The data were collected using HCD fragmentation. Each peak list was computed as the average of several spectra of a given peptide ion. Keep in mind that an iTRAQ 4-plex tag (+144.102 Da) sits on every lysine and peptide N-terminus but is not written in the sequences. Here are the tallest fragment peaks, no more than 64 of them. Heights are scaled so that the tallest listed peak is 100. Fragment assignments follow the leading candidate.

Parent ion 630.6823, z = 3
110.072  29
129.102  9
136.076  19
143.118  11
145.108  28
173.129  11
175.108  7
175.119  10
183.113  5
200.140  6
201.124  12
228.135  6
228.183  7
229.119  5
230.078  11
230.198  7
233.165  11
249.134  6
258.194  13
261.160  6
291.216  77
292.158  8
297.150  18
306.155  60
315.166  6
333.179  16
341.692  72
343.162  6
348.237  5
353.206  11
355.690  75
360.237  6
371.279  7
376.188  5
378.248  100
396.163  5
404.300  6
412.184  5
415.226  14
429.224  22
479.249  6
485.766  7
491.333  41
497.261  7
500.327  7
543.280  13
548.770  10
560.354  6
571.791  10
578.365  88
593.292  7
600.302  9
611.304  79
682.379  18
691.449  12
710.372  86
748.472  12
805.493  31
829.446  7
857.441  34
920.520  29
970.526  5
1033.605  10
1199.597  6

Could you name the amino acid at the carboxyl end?
Lysine (K)

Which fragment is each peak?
{"291.216": "y1", "378.248": "y2", "491.333": "y3", "578.365": "y4", "691.449": "y5", "748.472": "y6", "805.493": "y7", "920.520": "y8", "1033.605": "y9", "353.206": "b2", "497.261": "b4", "249.134": "b4++", "611.304": "b5", "306.155": "b5++", "710.372": "b6", "355.690": "b6++", "857.441": "b7", "429.224": "b7++", "970.526": "b8", "485.766": "b8++", "543.280": "b9++", "571.791": "b10++", "1199.597": "b11", "600.302": "b11++", "360.237": "y2-H2O", "560.354": "y4-H2O", "829.446": "y15-NH3++", "479.249": "b4-H2O", "593.292": "b5-H2O", "297.150": "b5-H2O++", "682.379": "a6", "173.129": "internal LS-CO", "183.113": "internal LS-H2O", "201.124": "internal LS", "228.135": "internal GGL", "229.119": "internal LD", "230.078": "internal DGG", "233.165": "internal FL-CO", "261.160": "internal FL", "315.166": "internal GGLS", "343.162": "internal LDGG", "376.188": "internal FLD", "396.163": "internal HGSN", "110.072": "H immonium", "145.108": "cleaved tag"}

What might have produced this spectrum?
AHGSNVFLDGGLSLSK (99%)

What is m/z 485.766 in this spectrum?
That's b8++ at m/z 485.766, in other words the first 8 residues (AHGSNVFL), charge 2+.

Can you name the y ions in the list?
y1, y2, y3, y4, y5, y6, y7, y8 and y9.

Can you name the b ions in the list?
b2, b4, b5, b6, b7, b8, b9, b10 and b11.